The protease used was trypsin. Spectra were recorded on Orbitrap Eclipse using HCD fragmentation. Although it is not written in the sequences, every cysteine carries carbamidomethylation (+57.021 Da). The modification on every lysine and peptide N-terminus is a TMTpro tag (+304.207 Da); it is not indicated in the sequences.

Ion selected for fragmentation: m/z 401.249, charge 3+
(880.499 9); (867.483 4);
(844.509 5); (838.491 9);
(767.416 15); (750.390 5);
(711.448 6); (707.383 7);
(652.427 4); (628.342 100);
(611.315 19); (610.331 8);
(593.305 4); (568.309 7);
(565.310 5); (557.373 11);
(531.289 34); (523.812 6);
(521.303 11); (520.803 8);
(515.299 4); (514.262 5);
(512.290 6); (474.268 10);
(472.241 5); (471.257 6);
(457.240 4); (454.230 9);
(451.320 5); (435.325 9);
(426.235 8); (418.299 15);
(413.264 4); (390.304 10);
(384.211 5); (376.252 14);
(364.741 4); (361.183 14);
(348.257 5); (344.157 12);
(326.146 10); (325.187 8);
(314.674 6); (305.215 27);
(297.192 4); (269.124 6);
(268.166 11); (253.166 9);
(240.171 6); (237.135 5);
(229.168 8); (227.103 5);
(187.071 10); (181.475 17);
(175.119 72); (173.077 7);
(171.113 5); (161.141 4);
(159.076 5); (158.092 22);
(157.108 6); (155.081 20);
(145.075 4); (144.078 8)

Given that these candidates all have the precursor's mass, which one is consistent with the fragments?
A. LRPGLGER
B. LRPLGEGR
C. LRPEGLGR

LRPGLGER (A). How many b and y ions match? 8 for A, 6 for B and 5 for C.

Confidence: secure, 99%
Peak assignments: 155.081 (internal PG), 157.108 (y1-H2O), 158.092 (y1-NH3), 159.076 (internal GE-CO), 171.113 (internal GL), 175.119 (y1), 187.071 (internal GE), 268.166 (internal PGL), 305.215 (tag ion), 314.674 (y6 2+), 325.187 (internal PGLG), 344.157 (y3-NH3), 361.183 (y3), 364.741 (b4 2+), 384.211 (y7-NH3 2+), 390.304 (a1), 418.299 (b1), 454.230 (internal PGLGE), 457.240 (y4-NH3), 474.268 (y4), 514.262 (y5-NH3), 531.289 (y5), 557.373 (b2-NH3), 610.331 (y6-H2O), 611.315 (y6-NH3), 628.342 (y6), 711.448 (b4-NH3), 767.416 (y7-NH3)